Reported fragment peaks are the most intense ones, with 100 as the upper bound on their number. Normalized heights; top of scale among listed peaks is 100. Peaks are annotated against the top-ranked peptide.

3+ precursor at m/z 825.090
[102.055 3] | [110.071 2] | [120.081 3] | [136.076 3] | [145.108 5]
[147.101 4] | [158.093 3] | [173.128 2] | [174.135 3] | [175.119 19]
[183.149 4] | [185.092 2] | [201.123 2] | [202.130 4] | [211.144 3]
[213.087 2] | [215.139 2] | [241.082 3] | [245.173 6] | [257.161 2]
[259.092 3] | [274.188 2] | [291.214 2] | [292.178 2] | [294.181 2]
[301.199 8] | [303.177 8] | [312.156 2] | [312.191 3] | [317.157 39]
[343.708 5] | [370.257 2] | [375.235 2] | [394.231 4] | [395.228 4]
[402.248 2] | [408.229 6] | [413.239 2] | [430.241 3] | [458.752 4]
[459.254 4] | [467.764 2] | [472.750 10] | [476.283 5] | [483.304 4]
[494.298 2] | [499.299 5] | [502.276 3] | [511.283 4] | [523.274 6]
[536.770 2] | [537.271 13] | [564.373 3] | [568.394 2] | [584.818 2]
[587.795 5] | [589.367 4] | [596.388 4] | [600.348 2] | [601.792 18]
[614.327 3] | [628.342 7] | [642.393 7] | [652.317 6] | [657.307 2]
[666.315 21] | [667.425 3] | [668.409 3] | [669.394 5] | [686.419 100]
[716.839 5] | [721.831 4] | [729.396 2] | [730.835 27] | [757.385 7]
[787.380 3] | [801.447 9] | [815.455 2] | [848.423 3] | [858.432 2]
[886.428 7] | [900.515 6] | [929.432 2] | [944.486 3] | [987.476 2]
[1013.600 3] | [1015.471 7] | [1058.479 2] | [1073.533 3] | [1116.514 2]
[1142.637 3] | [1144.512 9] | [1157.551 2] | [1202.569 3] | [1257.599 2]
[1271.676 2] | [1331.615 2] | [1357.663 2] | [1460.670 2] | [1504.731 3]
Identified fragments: y1 +R = 175.119 | y2 +V = 274.188 | y3 +T = 375.235 | y4 +T = 476.283 | y5 +L = 589.367 | y7 +DP = 801.447 | y8 +V = 900.515 | y9 +L = 1013.600 | y10 +E = 1142.637 | y11 +E = 1271.676 | b1 +[+144.1021]-G = 202.130 | b2 +D = 317.157 | b4 2+ +PK[+144.1021] = 343.708 | b5 +E = 815.455 | b5 2+ = 408.229 | b6 +E = 944.486 | b6 2+ = 472.750 | b7 +E = 1073.533 | b7 2+ = 537.271 | b8 +E = 1202.569 | b8 2+ = 601.792 | b9 +E = 1331.615 | b9 2+ = 666.315 | b10 +E = 1460.670 | b10 2+ = 730.835 | b11 2+ +L = 787.380 | y1-NH3 = 158.093 | y2-NH3 = 257.161 | y4-NH3 = 459.254 | b9-H2O 2+ = 657.307 | b10-H2O 2+ = 721.831 | a1 = 174.135 | TV-CO internal = 173.128 | PL-CO internal = 183.149 | DP-CO internal = 185.092 | TV internal = 201.123 | PL internal = 211.144 | DP internal = 213.087 | LT internal = 215.139 | EE-H2O internal = 241.082 | EE internal = 259.092 | PLT-H2O internal = 294.181 | VDP internal = 312.156 | PLT internal = 312.191 | PK[+144.1021] internal = 370.257 | K[+144.1021]E internal = 402.248 | PLTT internal = 413.239 | PK[+144.1021]E internal = 499.299 | DPK[+144.1021]E internal = 614.327 | PK[+144.1021]EE internal = 628.342 | PK[+144.1021]EEE internal = 757.385 | PK[+144.1021]EEEE internal = 886.428 | imm. E = 102.055 | cleaved tag = 145.108
Rank 1: [+144.1021]-GDPK[+144.1021]EEEEEELVDPLTTVR 0.99
Modifications: an iTRAQ 4-plex tag on the N-terminus and an iTRAQ 4-plex tag on K4; Chemical formula: C100[13C]6H173N25[15N]2O40; Theoretical neutral mass: 2472.2475 Da; Bond coverage: 16 of 18; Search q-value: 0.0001; Organism: Mus musculus; Measured neutral mass: 2472.248 Da; Termini: one end was not made by the enzyme; Order not shown by the fragments: P3-K4, D13-P14

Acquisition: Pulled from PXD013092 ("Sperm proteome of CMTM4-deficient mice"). Sample: Mus musculus. Recorded for this sample: material: sperm; itraq mix: Cmtm4 knockout and wild type. The digestion used trypsin. The mass spectrometer used for acquisition was Q Exactive.